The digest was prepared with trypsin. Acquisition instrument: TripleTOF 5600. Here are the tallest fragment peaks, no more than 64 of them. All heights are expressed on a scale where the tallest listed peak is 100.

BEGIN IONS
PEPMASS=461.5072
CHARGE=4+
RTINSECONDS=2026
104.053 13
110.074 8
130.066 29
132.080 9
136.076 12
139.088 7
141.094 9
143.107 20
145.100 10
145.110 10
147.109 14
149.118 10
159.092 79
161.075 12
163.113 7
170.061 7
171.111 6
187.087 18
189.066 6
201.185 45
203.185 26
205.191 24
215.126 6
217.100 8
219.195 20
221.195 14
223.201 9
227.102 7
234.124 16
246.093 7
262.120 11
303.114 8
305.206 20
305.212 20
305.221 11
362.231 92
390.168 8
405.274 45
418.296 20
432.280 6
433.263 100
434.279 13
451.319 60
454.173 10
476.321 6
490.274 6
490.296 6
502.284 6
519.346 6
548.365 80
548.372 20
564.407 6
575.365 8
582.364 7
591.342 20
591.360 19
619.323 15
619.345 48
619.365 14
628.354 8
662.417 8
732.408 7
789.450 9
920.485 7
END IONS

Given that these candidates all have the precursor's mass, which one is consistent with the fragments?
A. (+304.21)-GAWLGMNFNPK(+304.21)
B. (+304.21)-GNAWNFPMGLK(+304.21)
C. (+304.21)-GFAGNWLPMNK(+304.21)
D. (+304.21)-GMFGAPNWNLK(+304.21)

A, (+304.21)-GAWLGMNFNPK(+304.21). Matched b and y ions stand at 8 for A, 3 for B, 2 for C and 3 for D.

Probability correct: 99%
Fragment ions: 433.26 b2, 362.23 b1, 159.09 imm. W, 451.32 y1, 619.35 b3, 405.27 a2, 548.37 y2, 305.21 intact tag, 591.36 a3, 104.05 imm. M, 789.45 b5, 662.42 y3, 920.49 b6, 189.07 int GM, 171.11 int LG